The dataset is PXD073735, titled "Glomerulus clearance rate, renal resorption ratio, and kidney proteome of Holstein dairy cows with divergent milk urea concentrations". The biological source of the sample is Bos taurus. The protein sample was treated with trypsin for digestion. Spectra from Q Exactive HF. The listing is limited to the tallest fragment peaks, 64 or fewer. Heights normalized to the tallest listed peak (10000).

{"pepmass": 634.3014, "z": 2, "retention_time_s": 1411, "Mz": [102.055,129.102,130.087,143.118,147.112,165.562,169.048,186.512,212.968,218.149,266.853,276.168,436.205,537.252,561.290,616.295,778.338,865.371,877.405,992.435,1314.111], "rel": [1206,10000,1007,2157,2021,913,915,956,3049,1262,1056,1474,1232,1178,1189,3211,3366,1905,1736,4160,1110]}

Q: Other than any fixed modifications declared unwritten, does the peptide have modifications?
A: Yes. Modification list: propionamide on C7.

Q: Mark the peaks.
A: y1 (147.11), y2 (218.15), y7 (778.34), y8 (877.41), y9 (992.44), b2 (276.17), y1-H2O (129.10), y1-NH3 (130.09), Imm-E (102.06)

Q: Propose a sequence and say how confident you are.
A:
- FKDVAGC[Propionamide]EEAK | 99%

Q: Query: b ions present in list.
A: b2.